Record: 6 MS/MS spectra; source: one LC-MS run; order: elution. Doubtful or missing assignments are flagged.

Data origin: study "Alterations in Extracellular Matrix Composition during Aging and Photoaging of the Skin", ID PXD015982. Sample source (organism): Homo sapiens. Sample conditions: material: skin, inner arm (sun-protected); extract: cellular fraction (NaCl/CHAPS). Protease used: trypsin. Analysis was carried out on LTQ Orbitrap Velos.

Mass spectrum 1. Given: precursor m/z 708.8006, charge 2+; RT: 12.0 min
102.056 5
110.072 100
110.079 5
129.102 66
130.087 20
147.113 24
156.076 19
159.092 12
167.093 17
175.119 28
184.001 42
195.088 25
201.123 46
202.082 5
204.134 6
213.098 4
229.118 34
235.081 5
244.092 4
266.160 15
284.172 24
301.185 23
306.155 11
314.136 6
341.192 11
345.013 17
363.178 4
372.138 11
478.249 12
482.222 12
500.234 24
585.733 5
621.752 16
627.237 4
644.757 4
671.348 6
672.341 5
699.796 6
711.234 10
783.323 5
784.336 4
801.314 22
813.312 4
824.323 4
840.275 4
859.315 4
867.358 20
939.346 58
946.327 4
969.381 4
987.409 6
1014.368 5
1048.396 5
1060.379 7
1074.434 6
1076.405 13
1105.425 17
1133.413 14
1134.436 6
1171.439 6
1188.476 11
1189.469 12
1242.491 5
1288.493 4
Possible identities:
1. VENSWGEDHGHK + a sodium ion in place of a proton (+21.982 Da) (site open): good, 90%
Source protein: Bleomycin hydrolase (BLMH, Q13867)
Neutral mass: 1415.587 Da
What each peak is: 102.056 [immonium E], 110.072 [immonium H], 129.102 [y1-H2O], 130.087 [y1-NH3], 147.113 [y1], 159.092 [immonium W], 167.093 [HG-CO internal], 195.088 [HG internal], 201.123 [a2], 202.082 [NS internal], 229.118 [b2], 244.092 [EN internal], 266.160 [y2-H2O], 284.172 [y2], 341.192 [y3], 478.249 [y4], 585.733 [y10-H2O²⁺], 627.237 [b11-NH3²⁺], 699.796 [precursor-H2O²⁺], 783.323 [y7-H2O], 801.314 [y7], 824.323 [b7], 939.346 [b8], 969.381 [y8-H2O], 987.409 [y8], 1074.434 [y9], 1076.405 [b9], 1105.425 [a10], 1133.413 [b10], 1171.439 [y10-NH3], 1188.476 [y10], 1189.469 [y10 13C]

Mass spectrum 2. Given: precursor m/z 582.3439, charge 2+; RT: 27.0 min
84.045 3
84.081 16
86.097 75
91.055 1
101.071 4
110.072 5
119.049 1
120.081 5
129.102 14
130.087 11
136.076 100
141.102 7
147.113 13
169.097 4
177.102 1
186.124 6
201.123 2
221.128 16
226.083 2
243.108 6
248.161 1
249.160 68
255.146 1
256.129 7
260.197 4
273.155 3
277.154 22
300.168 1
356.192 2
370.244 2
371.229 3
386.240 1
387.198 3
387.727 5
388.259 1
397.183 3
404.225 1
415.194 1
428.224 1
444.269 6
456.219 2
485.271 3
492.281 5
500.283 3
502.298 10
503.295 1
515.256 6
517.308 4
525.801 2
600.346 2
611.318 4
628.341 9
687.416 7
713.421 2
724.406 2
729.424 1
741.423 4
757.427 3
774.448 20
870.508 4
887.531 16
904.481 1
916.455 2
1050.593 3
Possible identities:
1. LYLSK[+57.0215]NQLK: good, 90%
Source protein: Decorin (DCN, P07585)
Neutral mass: 1162.673 Da
What each peak is: 84.045 [immonium Q-NH3], 84.081 [immonium K-NH3], 86.097 [immonium L/I], 101.071 [immonium Q], 129.102 [y1-H2O], 130.087 [y1-NH3], 136.076 [immonium Y], 147.113 [y1], 201.123 [LS internal], 243.108 [NQ internal], 249.160 [a2], 255.146 [SK[+57.0215]-H2O internal], 260.197 [y2], 273.155 [SK[+57.0215] internal], 277.154 [b2], 300.168 [K[+57.0215]N internal], 356.192 [NQL internal], 370.244 [y3-H2O], 371.229 [y3-NH3], 386.240 [LSK[+57.0215] internal], 387.198 [SK[+57.0215]N internal], 387.727 [y6²⁺], 388.259 [y3], 428.224 [K[+57.0215]NQ internal], 444.269 [y7²⁺], 485.271 [y4-NH3], 500.283 [b8-H2O²⁺], 502.298 [y4], 515.256 [SK[+57.0215]NQ internal], 525.801 [y8²⁺], 687.416 [y5], 757.427 [y6-NH3], 774.448 [y6], 870.508 [y7-NH3], 887.531 [y7], 904.481 [b7], 1050.593 [y8]

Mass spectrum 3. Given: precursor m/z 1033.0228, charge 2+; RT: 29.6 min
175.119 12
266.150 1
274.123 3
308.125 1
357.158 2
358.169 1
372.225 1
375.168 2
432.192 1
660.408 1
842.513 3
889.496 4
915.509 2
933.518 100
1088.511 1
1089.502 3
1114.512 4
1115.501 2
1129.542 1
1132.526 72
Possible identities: none found
Neutral mass: 2064.031 Da

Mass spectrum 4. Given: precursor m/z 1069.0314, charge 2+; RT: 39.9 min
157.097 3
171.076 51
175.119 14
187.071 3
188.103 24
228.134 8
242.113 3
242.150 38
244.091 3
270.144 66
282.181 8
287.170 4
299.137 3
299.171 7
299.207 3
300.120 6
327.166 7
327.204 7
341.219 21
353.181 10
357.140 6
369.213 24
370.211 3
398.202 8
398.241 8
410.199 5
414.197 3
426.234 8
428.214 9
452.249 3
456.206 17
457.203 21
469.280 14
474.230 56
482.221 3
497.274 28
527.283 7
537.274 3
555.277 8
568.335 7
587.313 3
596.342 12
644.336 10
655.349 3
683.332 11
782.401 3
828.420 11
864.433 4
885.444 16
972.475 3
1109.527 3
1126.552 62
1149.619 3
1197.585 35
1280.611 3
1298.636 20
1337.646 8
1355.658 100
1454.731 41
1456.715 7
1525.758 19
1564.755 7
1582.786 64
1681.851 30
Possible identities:
1. GEP[+15.9949]GVVGAVGTAGPSGPSGLP[+15.9949]GER: fair, 75%
2. other: speculative, 25%
Neutral mass: 2136.048 Da
What each peak is: 157.097 [GV internal], 171.076 [P[+15.9949]G internal], 175.119 [y1], 187.071 [b2], 228.134 [VGA internal], 242.113 [GPS internal], 270.144 [P[+15.9949]GV internal], 299.137 [GPSG internal], 300.120 [b3], 327.166 [TAGP internal], 327.204 [VVGA internal], 357.140 [b4], 369.213 [P[+15.9949]GVV internal], 426.234 [P[+15.9949]GVVG internal], 428.214 [a5], 456.206 [b5], 457.203 [y4-NH3], 474.230 [y4], 497.274 [P[+15.9949]GVVGA internal], 527.283 [a6], 537.274 [b6-H2O], 555.277 [b6], 587.313 [y5], 644.336 [y6], 683.332 [b8], 782.401 [b9], 828.420 [y8], 885.444 [y9], 972.475 [y10], 1109.527 [y12-NH3], 1126.552 [y12], 1197.585 [y13], 1280.611 [y14-H2O], 1298.636 [y14], 1337.646 [y15-H2O], 1355.658 [y15], 1454.731 [y16], 1525.758 [y17], 1564.755 [y18-H2O], 1582.786 [y18], 1681.851 [y19]

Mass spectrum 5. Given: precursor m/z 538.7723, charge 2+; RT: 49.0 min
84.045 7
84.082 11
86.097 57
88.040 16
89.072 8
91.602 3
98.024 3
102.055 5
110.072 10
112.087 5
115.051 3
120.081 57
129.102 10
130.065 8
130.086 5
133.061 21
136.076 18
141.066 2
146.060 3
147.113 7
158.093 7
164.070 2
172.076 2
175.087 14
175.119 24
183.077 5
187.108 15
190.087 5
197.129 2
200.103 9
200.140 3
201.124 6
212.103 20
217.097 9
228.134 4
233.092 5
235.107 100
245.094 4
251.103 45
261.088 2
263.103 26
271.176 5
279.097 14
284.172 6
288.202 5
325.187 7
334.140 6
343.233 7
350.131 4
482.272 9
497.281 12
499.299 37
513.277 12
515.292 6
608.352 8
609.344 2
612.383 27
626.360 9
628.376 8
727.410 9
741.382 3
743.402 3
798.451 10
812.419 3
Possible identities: unassigned
Neutral mass: 1075.530 Da

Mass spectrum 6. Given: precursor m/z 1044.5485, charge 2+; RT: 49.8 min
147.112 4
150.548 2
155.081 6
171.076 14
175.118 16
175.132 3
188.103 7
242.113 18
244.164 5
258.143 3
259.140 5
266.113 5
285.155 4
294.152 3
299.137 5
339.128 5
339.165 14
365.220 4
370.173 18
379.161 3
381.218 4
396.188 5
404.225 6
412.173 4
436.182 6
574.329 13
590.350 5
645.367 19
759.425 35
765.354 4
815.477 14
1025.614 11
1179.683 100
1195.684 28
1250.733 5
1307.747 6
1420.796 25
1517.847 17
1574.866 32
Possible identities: no confident match
Neutral mass: 2087.082 Da